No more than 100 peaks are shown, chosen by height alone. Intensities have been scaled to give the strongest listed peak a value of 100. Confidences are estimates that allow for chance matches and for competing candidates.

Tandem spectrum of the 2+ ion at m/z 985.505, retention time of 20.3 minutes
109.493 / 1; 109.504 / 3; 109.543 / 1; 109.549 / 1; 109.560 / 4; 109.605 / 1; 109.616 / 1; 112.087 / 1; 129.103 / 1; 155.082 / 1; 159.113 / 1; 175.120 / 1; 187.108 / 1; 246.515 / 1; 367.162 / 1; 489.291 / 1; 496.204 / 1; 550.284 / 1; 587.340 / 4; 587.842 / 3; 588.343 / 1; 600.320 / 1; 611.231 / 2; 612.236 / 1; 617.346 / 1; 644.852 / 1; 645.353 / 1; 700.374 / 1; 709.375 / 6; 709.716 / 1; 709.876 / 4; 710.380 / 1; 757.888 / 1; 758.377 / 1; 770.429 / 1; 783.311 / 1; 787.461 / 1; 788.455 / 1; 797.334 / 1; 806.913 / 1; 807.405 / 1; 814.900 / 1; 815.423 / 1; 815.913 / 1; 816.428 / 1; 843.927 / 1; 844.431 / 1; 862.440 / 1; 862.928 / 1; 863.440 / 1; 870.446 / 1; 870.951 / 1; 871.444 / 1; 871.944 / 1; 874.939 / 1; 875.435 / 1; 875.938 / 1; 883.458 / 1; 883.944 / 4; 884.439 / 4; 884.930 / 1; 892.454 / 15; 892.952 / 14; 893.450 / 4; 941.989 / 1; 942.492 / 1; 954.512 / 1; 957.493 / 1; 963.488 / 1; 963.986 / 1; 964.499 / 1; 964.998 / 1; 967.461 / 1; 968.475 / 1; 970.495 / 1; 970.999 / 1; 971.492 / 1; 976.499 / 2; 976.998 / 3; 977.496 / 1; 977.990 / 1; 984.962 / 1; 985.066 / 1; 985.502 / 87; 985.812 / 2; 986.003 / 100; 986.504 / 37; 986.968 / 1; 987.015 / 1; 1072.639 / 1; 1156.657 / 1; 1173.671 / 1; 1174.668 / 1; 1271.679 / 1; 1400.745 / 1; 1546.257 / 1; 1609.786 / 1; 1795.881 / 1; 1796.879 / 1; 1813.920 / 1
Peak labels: 175.120 (y1+), 489.291 (y4+), 617.346 (y5+), 787.461 (y7+), 1173.671 (y11+), 587.340 (y11++), 644.852 (y12++), 709.375 (y13++), 815.423 (y15++), 843.927 (y16++), 892.454 (y17++), 941.989 (y18++), 187.108 (b2+), 797.334 (b8+), 1795.881 (b18+), 600.320 (y5-NH3+), 770.429 (y7-NH3+), 1156.657 (y11-NH3+), 1271.679 (y12-NH3+), 700.374 (y13-H2O++), 757.888 (y14-H2O++), 758.377 (y14-NH3++), 883.944 (y17-NH3++), 159.113 (a2+), 976.499 (prec-H2O++), 985.502 (prec++), 155.082 (int(PG)), 367.162 (int(PGPD)), 496.204 (int(PGPDE)), 611.231 (int(PGPDED)), 112.087 (R-NH3 immonium), 587.842 (y11++ isotope), 588.343 (y11++ 2nd isotope), 612.236 (int(PGPDED) isotope), 645.353 (y12++ isotope), 709.876 (y13++ isotope), 710.380 (y13++ 2nd isotope), 844.431 (y16++ isotope), 884.439 (y17-NH3++ isotope), 892.952 (y17++ isotope), 893.450 (y17++ 2nd isotope), 942.492 (y18++ isotope), 976.998 (prec-H2O++ isotope), 977.496 (prec-H2O++ 2nd isotope), 977.990 (prec-H2O++ 3rd isotope), 986.003 (prec++ isotope), 986.504 (prec++ 2nd isotope), 1174.668 (y11+ isotope), 1796.879 (b18+ isotope)
Leading candidate: SVPGPDEDTATIAVQSARR
Estimated confidence: 0.99
Elemental formula: C81H136N26O31
Calculated mass: 1968.9865 Da
Bond coverage: 11 of 18
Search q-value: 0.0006
Source protein: Hydroxymethylglutaryl-CoA synthase (MMP1211, Q6LXY3)
Position in protein: 44-62
Neutral mass: 1968.995 Da
Order not shown by the fragments: P5-D6, T9-I12, A13-V14, S16-R18

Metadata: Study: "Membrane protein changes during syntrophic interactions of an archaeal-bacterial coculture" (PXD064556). Species in the dataset: Nitratidesulfovibrio vulgaris str. Hildenborough and Methanococcus maripaludis S2. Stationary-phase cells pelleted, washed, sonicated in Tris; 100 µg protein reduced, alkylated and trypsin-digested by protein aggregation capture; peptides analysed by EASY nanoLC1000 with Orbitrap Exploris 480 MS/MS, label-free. The sample: treatment: monoculture; material: whole cells; medium: CCMA medium, anaerobic, 37 °C; time: stationary phase. The digestion used trypsin. Recorded with HCD fragmentation (instrument: Orbitrap Exploris 480).